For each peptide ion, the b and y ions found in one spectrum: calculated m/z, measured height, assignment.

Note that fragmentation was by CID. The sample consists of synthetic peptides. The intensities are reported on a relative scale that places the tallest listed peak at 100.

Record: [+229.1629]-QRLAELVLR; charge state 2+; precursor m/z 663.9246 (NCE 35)
288.203 : 4 y2
315.203 : 1 y5^2+
349.729 : 1 b4^2+
358.229 : 7 b1
387.271 : 2 y3
414.250 : 9 b5^2+
470.793 : 21 b6^2+
485.314 : 4 y8^2+
500.355 : 100 y4
514.330 : 15 b2
520.327 : 52 b7^2+
576.869 : 51 b8^2+
627.414 : 16 b3
629.398 : 6 y5
698.451 : 7 b4
700.435 : 10 y6
813.519 : 25 y7
827.494 : 84 b5
940.578 : 7 b6
969.620 : 3 y8
1039.646 : 23 b7
1152.730 : 72 b8

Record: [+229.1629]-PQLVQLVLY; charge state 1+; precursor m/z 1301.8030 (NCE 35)
455.282 : 5 b2
568.366 : 9 b3
667.434 : 20 b4
795.493 : 28 b5
908.577 : 55 b6
1007.645 : 100 b7
1120.729 : 81 b8

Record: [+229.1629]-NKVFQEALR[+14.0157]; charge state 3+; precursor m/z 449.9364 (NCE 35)
189.135 : 42 y1
236.658 : 2 b2^2+
286.192 : 1 b3^2+
302.219 : 17 y2
315.682 : 5 y5^2+
359.726 : 2 b4^2+
373.256 : 42 y3
389.216 : 20 y6^2+
423.755 : 3 b5^2+
438.751 : 29 y7^2+
488.277 : 29 b6^2+
502.298 : 1 y4
523.795 : 100 b7^2+
580.337 : 72 b8^2+
630.357 : 15 y5
975.546 : 3 b6
1004.589 : 1 y8
1046.583 : 15 b7
1159.667 : 1 b8

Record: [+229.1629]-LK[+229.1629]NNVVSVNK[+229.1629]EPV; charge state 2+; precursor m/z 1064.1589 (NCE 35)
343.254 : 2 b1
344.182 : 2 y3
501.295 : 2 y7^2+
656.921 : 2 b8^2+
700.512 : 5 b2
701.440 : 3 y4
814.555 : 3 b3
815.482 : 13 y5
892.572 : 23 b10^2+
914.551 : 2 y6
928.598 : 5 b4
957.093 : 100 b11^2+
1001.583 : 12 y7
1005.619 : 7 b12^2+
1027.666 : 5 b5
1100.651 : 2 y8
1126.735 : 11 b6
1213.767 : 3 b7
1312.835 : 4 b8
1313.763 : 2 y10
1426.878 : 5 b9
1427.806 : 4 y11